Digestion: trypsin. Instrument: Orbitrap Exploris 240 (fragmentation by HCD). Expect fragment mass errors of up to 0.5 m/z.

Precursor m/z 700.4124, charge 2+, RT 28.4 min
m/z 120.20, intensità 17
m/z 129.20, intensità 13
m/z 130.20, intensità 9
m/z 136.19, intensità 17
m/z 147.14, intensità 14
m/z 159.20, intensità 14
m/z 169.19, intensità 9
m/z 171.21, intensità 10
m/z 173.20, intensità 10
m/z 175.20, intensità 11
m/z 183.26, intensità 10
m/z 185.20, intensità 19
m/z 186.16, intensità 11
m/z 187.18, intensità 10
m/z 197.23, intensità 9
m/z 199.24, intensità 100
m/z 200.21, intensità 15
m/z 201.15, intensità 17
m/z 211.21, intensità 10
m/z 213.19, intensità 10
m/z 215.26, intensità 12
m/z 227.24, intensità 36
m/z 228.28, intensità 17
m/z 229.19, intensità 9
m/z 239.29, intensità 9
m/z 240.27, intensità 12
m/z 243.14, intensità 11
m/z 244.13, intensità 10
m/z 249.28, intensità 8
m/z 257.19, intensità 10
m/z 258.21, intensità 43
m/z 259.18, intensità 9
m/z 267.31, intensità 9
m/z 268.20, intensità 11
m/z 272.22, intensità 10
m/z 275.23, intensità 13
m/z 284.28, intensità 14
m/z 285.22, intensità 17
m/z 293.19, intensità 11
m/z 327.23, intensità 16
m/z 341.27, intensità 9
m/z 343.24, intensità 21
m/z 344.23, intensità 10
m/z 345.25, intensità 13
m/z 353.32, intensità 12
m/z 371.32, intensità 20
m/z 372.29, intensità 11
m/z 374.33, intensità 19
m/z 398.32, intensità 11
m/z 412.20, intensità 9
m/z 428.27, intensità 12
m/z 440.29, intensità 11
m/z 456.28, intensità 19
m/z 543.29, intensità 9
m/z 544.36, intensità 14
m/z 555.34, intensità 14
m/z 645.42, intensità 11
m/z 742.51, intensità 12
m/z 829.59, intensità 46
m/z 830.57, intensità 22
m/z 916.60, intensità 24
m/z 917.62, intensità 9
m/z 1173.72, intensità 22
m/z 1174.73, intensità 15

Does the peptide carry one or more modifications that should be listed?
No, none to report.

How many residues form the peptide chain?
A total of 14 residues.

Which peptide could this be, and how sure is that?
LISGLSPSTGIVQK - 0.99

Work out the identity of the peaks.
[(129.20, "y1-18"), (147.14, "y1"), (199.24, "a2"), (227.24, "b2"), (257.19, "y2-18"), (258.21, "y2-17"), (275.23, "y2"), (343.24, "a4"), (353.32, "b4-18"), (371.32, "b4"), (374.33, "y3"), (544.36, "y5"), (645.42, "y6"), (829.59, "y8"), (830.57, "y8 M+1"), (916.60, "y9"), (917.62, "y9 M+1"), (1173.72, "y12"), (1174.73, "y12 M+1")]

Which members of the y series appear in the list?
y1, y2, y3, y5, y6, y8, y9 and y12.

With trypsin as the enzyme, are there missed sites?
No missed sites.

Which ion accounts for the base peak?
The peak at m/z 199.24 comes from a2, that is, the first 2 residues (LI), charge 1+, minus CO.